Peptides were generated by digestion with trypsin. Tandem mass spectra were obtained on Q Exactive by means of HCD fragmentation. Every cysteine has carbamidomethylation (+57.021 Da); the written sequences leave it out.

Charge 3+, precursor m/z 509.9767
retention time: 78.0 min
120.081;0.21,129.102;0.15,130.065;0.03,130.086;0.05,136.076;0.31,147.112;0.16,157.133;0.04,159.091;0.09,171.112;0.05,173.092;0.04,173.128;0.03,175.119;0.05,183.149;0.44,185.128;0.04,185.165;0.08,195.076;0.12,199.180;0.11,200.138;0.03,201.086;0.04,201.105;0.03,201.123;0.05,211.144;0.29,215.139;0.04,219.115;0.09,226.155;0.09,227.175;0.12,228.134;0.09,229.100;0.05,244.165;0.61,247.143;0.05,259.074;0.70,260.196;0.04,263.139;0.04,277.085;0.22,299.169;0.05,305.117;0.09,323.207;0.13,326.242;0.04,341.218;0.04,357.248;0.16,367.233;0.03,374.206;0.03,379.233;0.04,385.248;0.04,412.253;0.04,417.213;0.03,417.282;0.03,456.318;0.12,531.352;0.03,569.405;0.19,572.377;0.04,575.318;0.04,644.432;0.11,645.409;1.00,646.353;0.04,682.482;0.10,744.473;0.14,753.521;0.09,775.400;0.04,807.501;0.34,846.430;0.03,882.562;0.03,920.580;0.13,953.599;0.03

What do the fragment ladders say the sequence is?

The precursor at m/z 509.9767, charge 3+, has a neutral mass of 1526.908 Da.

y ladder as read from the C-terminus, with water plus a proton (19.018) as the base:
y1 147.112: +128.094 = K
y2 244.165: +97.053 = P
y3 357.248: +113.083 = L/I
y4 456.318: +99.070 = V
y5 569.405: +113.087 = L/I
y6 682.482: +113.077 = L/I
y7 753.521: +71.039 = A
y8 882.562: +129.041 = E
y9 953.599: +71.037 = A
Beyond the last y ion, up to the whole peptide (MH+): 574.32 = a gap, not read here

b series | from N-terminus | start H+ (1.007):
b2 171.112: +170.105 = possibly A + V, or G + L/I (order not shown)
b4 341.218: +170.106 = possibly A + V, or G + L/I (order not shown)
b5 412.253: +71.035 = A
b6 575.318: +163.065 = Y
b7 646.353: +71.035 = A
b8 775.400: +129.047 = E
b9 846.430: +71.030 = A

Combined: [gap 170.105][gap 170.106]AYAEALLVLPK. These steps give only the mass of each gap. Each L may be isoleucine.

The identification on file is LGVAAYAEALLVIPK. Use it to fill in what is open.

Gap 170.105 -> LG (170.106)
Gap 170.106 -> VA (170.106)
Peptide mass: 1526.907 Da (calculated).

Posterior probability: 0.99
Peak assignments: 244.165 (y2), 136.076 (Y immonium), 569.405 (y5), 357.248 (y3), 147.112 (y1), 129.102 (y1-18), 323.207 (b4-18), 456.318 (y4), 682.482 (y6), 228.134 (int(GVA)), 226.155 (y2-18), 753.521 (y7), 171.112 (b2), 299.169 (int(GVAA)), 130.086 (y1-17), 326.242 (int(LLV)), 575.318 (b6), 646.353 (b7), 412.253 (b5), 341.218 (b4), 775.400 (b8), 846.430 (b9), 882.562 (y8), 953.599 (y9)